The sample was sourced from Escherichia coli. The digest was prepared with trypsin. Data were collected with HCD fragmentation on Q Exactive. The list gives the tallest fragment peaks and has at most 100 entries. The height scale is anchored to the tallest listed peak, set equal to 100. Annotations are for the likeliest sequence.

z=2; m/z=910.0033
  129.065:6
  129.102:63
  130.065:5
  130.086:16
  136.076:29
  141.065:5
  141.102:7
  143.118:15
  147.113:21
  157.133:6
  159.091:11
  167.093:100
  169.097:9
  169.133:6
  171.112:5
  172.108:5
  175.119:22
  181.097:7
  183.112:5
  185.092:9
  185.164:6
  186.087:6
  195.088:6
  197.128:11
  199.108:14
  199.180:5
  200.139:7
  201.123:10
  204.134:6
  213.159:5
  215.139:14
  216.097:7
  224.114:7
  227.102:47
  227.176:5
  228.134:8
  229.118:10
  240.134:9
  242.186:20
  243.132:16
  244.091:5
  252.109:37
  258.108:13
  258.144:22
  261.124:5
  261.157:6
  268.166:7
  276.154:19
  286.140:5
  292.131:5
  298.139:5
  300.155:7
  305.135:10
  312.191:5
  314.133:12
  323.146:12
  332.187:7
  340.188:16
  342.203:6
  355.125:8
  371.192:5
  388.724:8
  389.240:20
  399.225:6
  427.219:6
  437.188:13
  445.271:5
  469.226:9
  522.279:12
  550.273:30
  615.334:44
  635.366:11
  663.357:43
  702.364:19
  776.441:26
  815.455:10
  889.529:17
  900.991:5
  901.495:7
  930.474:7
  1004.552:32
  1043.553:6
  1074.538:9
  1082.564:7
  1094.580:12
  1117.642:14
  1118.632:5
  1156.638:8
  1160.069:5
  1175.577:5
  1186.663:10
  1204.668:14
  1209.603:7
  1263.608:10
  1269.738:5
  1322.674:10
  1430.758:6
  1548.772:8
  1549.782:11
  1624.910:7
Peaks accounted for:
147.11,y1
276.15,y2
389.24,y3
615.33,y5
702.36,y6
815.46,y7
930.47,y8
1043.55,y9
522.28,y9++
1156.64,y10
1269.74,y11
635.37,y11++
1624.91,y15
252.11,b2
323.15,b3
437.19,b4
550.27,b5
663.36,b6
776.44,b7
889.53,b8
445.27,b8++
1004.55,b9
1117.64,b10
1204.67,b11
1430.76,b13
129.10,y1-H2O
130.09,y1-NH3
258.14,y2-H2O
305.14,b3-H2O
1186.66,b11-H2O
167.09,a1
224.11,a2
900.99,precursor-H2O++
901.50,precursor-NH3++
129.07,GA internal
183.11,IS-H2O internal
185.09,SP internal
186.09,AN internal
199.11,PE-CO internal
199.18,LI-CO internal
200.14,NL-CO internal
201.12,IS internal
215.14,EI-CO internal
227.10,PE internal
227.18,LI internal
228.13,NL internal
229.12,LD internal
243.13,EI internal
314.13,SPE internal
340.19,PEI internal
342.20,LLD internal
427.22,ISPE internal
469.23,PEIE internal
Top hit: H[+57.0215]GANLILLDISPEIEK, likely or [+57.0215]-HGANLILLDISPEIEK, unlikely
Same sequence; the site is what is uncertain.
Protein match: Oxidoreductase UcpA (ucpA, Q8XBJ4)
Organism: Escherichia coli
Neutral mass: 1817.992 Da